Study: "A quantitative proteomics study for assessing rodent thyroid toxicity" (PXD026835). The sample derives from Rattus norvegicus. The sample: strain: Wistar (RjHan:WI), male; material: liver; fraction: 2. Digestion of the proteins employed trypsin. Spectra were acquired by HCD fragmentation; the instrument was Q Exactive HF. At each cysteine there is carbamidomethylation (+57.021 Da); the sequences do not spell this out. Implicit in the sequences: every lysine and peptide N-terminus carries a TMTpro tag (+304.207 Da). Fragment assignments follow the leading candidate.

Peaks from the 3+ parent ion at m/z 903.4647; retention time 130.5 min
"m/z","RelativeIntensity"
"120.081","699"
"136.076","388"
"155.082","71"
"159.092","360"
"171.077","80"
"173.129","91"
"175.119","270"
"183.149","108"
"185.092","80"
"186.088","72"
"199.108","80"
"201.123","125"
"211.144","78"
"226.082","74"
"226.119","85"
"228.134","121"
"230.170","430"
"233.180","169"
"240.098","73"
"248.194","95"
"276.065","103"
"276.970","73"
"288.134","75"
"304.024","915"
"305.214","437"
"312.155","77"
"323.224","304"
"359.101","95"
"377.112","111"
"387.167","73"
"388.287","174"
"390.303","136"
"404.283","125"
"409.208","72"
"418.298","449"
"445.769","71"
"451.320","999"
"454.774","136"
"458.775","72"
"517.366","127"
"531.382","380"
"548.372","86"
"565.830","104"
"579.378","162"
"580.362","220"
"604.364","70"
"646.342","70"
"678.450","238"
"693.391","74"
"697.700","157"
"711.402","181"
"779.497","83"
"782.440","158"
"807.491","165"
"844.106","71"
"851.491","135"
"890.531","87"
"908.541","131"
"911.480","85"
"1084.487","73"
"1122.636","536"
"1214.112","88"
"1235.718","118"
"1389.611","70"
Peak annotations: {"120.081": "F immonium", "159.092": "W immonium", "173.129": "internal TV-28", "201.123": "internal TV", "276.065": "internal CD", "288.134": "internal TW", "305.214": "cleaved tag", "359.101": "internal CDT-18", "377.112": "internal CDT", "387.167": "internal WEA", "390.303": "a1", "418.298": "b1", "451.320": "y1", "531.382": "b2", "580.362": "y2", "678.450": "b3", "693.391": "y3-18", "711.402": "y3", "779.497": "a4", "782.440": "y4", "807.491": "b4", "890.531": "b5-18", "908.541": "b5", "911.480": "y5", "1122.636": "b7", "1235.718": "b8"}
Candidate sequences:
#1 LLFETVDICDTWEAMEK (prob. 99%)
Modifications: only the fixed ones | Theoretical neutral mass: 2707.3734 Da | Mass error: -0.4 ppm | Cleavages seen: 12 of 16 | Protein match: 3-alpha-hydroxysteroid dehydrogenase (Akr1c9, P23457) | Protein's organism: Rattus norvegicus